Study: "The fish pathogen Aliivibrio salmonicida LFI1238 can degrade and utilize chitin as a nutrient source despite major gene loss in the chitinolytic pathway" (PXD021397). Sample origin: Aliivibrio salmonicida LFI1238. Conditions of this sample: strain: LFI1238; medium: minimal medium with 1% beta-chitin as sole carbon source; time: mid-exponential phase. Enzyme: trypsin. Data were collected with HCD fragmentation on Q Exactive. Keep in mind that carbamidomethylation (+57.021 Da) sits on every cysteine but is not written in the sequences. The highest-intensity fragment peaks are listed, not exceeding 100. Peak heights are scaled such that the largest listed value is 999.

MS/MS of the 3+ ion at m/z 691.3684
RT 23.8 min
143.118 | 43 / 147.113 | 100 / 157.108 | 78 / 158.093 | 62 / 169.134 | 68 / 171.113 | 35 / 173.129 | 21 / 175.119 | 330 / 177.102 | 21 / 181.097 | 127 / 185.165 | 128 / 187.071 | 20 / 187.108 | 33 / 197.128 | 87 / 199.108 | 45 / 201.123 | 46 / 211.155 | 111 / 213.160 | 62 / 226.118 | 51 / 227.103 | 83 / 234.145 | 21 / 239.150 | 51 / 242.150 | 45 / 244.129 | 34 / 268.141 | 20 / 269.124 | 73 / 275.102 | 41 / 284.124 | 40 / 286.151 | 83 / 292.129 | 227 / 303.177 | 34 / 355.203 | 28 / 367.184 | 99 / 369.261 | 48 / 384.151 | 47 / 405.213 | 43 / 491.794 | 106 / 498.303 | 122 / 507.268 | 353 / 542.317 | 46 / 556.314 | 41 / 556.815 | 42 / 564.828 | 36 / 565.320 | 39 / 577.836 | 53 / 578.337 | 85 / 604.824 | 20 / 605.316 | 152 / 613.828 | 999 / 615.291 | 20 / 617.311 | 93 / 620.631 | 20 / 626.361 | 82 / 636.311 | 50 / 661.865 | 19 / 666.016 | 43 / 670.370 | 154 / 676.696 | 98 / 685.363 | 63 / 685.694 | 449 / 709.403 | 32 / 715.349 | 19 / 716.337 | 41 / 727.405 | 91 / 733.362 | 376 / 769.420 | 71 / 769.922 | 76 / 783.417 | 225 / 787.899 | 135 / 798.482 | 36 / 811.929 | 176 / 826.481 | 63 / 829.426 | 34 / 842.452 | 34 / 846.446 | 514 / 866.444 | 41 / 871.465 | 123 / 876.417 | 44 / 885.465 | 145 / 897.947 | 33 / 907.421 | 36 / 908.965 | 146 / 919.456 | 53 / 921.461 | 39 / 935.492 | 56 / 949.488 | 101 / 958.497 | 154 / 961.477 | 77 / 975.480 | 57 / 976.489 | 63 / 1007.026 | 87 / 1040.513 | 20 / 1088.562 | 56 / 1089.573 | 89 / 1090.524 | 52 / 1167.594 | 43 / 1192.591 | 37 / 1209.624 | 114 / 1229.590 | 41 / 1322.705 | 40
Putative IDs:
1. RVIEQTVREDLPEGFQR	very high
Mods: none; Mass error: +1.1 ppm; Bond coverage: 16 of 16; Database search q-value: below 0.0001; Protein match: Acetyl-coenzyme A carboxylase carboxyl transferase subunit beta (accD, B6EIW7); Protein's organism: Aliivibrio salmonicida; Neutral mass: 2071.083 Da; Residues whose order the peaks leave open: none
Assigned peaks:
157.108  y1-H2O
158.093  y1-NH3
173.129  TV-CO internal
175.119  y1
185.165  VI-CO internal
187.071  EG internal
199.108  PE-CO internal
201.123  TV internal
213.160  VI internal
227.103  PE internal
239.150  b2-NH3
284.124  PEG internal
286.151  y2-NH3
303.177  y2
355.203  b6-H2O 2+
367.184  y6 2+
369.261  b3
491.794  b8 2+
498.303  b4
507.268  y4
556.314  b9 2+
556.815  b9 2+ M+1
604.824  b10-H2O 2+
605.316  b10-NH3 2+
613.828  b10 2+
626.361  b5
636.311  y5
670.370  b11 2+
685.363  precursor-H2O 3+
685.694  precursor-NH3 3+
709.403  b6-H2O
715.349  y6-H2O
716.337  y6-NH3
727.405  b6
733.362  y6
783.417  b13 2+
787.899  y13 2+
798.482  a7
811.929  b14 2+
826.481  b7
829.426  y7-NH3
846.446  y7
885.465  b15 2+
908.965  y15 2+
949.488  b16 2+
958.497  y16 2+
961.477  y8
1090.524  y9
1209.624  b10-NH3
1229.590  y10-NH3
1322.705  b11-NH3